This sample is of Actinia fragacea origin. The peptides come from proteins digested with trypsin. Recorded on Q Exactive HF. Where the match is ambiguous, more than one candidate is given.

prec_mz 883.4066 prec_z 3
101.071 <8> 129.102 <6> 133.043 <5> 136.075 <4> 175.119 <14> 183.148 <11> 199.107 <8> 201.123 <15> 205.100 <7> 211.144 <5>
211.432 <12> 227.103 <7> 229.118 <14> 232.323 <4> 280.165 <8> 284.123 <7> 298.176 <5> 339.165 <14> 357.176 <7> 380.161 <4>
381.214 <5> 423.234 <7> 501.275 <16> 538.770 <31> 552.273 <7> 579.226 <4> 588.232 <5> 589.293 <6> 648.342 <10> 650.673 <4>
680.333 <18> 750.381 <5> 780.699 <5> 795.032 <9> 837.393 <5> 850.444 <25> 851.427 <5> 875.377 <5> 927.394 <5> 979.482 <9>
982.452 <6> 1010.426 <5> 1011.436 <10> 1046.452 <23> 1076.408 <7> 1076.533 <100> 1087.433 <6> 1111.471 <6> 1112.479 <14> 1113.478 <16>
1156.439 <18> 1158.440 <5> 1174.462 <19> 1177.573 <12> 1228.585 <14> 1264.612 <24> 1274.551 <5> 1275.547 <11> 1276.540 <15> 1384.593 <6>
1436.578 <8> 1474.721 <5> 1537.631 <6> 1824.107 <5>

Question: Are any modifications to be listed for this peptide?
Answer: Yes, this peptide carries carbamidomethylation on C9.

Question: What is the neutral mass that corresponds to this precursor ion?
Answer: That works out to 2647.198 Da: (m/z − 1.00728) × 3.

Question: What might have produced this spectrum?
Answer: {"EVQMSSHQC[Carbamidomethyl]SPLSTPEGIQETFR": "confident"}

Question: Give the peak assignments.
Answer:
mz,ion
101.07,imm. Q
133.04,imm. C(cam)
175.12,y1+
183.15,PL-CO internal
199.11,TP internal
201.12,a2+
211.14,PL internal
227.10,PE internal
229.12,b2+
280.17,SPL-H2O internal
284.12,PEG internal
298.18,SPL internal
339.17,b3-H2O+
357.18,b3+
423.23,y3+
538.77,y9++
552.27,y4+
579.23,b10-NH3++
589.29,y10++
680.33,y5+
850.44,y7+
927.39,b8+
979.48,y8+
1076.53,y9+
1087.43,b9+
1113.48,b20++
1156.44,b10-H2O+
1174.46,b10+
1177.57,y10+
1264.61,y11+
1384.59,b12+

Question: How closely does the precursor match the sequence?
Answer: Theoretical m/z = 883.4075, thus error = -1.0 ppm.

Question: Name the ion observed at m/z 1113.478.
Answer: At m/z 1113.478: b20++, corresponding to the first 20 residues (EVQMSSHQCSPLSTPEGIQE), charge 2+.

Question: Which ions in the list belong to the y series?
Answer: y1, y3, y4, y5, y7, y8, y9, y10 and y11.

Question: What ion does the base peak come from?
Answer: Assignment for m/z 1076.533: y9+, i.e. the last 9 residues (PEGIQETFR), charge 1+.